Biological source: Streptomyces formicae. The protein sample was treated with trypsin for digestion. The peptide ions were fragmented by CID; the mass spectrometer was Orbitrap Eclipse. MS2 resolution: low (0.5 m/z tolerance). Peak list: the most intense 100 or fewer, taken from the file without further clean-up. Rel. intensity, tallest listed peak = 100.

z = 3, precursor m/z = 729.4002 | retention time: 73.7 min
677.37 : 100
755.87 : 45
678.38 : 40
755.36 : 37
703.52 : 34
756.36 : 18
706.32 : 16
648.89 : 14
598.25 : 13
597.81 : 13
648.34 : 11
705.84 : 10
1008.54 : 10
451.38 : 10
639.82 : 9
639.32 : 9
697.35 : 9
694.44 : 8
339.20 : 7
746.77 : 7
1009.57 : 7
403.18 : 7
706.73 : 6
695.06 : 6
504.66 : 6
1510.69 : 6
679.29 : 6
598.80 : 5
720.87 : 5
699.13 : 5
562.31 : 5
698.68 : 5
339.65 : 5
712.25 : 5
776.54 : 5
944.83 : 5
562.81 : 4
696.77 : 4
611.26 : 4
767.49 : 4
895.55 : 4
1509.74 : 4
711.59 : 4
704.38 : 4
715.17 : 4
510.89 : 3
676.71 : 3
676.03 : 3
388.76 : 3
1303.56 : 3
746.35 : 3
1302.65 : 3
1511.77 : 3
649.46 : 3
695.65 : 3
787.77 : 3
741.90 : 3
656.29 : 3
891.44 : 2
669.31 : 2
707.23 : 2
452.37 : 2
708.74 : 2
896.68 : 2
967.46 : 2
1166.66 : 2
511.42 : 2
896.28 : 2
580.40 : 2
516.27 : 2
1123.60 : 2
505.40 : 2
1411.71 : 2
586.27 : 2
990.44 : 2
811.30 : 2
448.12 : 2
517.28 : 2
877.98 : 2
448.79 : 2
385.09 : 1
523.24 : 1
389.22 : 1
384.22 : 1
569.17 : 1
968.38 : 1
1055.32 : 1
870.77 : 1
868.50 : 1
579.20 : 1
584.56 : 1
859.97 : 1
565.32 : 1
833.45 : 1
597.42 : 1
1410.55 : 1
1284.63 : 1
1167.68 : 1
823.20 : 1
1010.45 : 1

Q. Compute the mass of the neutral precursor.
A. Subtract 1.00728 from the m/z and multiply the result by 3: 2185.179 Da.

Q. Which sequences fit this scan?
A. [TMTpro]-GYEIQIDATDVPEK[TMTpro]
Confidence: firm
Other possibilities: none in contention

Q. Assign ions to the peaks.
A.
y3++ 339.20
y4++ 388.76
y1 451.38
y1 13C 452.37
b8++ 598.25
b9-H2O++ 639.32
b9++ 648.34
y3 677.37
y3 13C 678.38
b10-H2O++ or b10-NH3++ 697.35
b10++ 706.32
b11++ 755.87
b4 767.49
y4 776.54
y5 891.44
b5 895.55
b6 1008.54
b6 13C 1009.57
b11 1509.74